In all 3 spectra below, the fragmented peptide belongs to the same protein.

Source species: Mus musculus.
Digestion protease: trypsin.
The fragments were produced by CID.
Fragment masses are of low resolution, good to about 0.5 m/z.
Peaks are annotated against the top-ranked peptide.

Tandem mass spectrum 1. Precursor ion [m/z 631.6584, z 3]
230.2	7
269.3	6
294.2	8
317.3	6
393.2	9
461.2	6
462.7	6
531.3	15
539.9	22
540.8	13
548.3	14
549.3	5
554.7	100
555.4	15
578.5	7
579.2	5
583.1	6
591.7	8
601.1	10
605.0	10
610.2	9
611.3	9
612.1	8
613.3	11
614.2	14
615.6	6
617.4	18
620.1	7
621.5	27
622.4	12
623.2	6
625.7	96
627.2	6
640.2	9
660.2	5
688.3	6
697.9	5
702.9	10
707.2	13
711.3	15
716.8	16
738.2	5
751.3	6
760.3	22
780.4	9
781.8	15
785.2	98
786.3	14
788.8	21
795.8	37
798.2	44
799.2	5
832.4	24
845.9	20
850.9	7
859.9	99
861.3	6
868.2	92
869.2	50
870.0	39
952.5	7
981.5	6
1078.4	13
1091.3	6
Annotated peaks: {"554.7": "b8^2", "859.9": "b15^2", "785.2": "y8", "625.7": "precursor-18^3", "798.2": "b5", "795.8": "b14^2", "760.3": "b13^2", "788.8": "y15^2", "716.8": "b12^2", "711.3": "b4", "548.3": "y11^2", "786.3": "y8 M+1", "614.2": "y6-17", "1078.4": "y11-17", "707.2": "y14^2", "613.3": "y6-18", "640.2": "b3", "393.2": "y8^2", "591.7": "y12^2", "850.9": "b15-18^2", "627.2": "y13^2", "751.3": "b13-18^2", "688.3": "y7", "461.2": "y4", "799.2": "b5 M+1", "660.2": "b11^2"}
Shortlist:
1. [TMT6plex]-SYC[Carbamidomethyl]ASPGRPGGISAQR, 0.99

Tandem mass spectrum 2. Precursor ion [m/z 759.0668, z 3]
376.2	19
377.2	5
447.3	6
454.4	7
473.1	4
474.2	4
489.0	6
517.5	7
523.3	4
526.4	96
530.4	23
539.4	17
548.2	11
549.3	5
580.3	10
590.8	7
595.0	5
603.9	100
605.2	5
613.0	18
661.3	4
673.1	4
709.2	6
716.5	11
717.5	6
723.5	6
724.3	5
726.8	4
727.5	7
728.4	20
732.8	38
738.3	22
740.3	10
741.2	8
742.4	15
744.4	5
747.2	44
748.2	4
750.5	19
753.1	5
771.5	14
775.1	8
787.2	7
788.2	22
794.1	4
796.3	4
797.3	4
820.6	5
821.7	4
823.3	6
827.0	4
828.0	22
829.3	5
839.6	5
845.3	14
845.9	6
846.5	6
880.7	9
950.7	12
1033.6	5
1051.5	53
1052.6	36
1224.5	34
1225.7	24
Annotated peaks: {"603.9": "b10-18^2", "526.4": "y8^2", "1051.5": "y8", "1052.6": "y8 M+1", "1224.5": "b10", "1225.7": "b10 M+1", "728.4": "y12^2", "376.2": "y1", "613.0": "b10^2", "539.4": "b9-18^2", "950.7": "b17^2", "548.2": "b9^2", "580.3": "y3", "740.3": "b13^2", "775.1": "b14-18^2", "590.8": "y9^2", "709.2": "y4", "377.2": "y1 M+1", "1033.6": "y8-18", "523.3": "y2", "796.3": "y5", "661.3": "b11^2"}
Shortlist:
1. [TMT6plex]-TAVTAFSSTEPGTSEGFK[TMT6plex], 0.99

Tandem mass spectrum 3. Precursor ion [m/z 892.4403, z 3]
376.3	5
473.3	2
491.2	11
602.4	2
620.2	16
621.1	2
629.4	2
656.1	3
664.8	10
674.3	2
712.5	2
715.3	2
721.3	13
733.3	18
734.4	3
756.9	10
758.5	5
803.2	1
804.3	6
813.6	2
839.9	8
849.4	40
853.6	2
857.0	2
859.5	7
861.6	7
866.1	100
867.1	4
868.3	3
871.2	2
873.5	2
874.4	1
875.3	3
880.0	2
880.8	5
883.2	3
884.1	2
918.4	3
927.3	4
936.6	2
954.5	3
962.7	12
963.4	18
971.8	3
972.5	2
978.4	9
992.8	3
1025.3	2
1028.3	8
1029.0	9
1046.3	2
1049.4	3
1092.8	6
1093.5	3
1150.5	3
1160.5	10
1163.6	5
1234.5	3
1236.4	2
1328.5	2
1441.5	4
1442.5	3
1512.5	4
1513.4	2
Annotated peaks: {"849.4": "b14^2", "733.3": "y4", "620.2": "y3", "721.3": "b11^2", "962.7": "b17-18^2", "491.2": "y2", "1160.5": "b8", "756.9": "b12^2", "664.8": "b10^2", "1029.0": "b18^2", "978.4": "y7", "804.3": "y5", "1163.6": "y9", "376.3": "y1", "758.5": "y13^2", "927.3": "b16-18^2", "1441.5": "b11", "1512.5": "b12", "734.4": "y4 M+1", "1442.5": "b11 M+1", "1049.4": "y8", "1150.5": "b20^2", "1234.5": "y10", "971.8": "b17^2", "873.5": "y6-18", "1046.3": "b7", "621.1": "y3 M+1", "1328.5": "b10", "1513.4": "b12 M+1", "874.4": "y6-18 M+1"}
Shortlist:
1. [TMT6plex]-AEEDEENNPALANASSALEDK[TMT6plex], 0.99

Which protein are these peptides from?
Proline-rich coiled-coil 2B (Prrc2b, F8WHT3).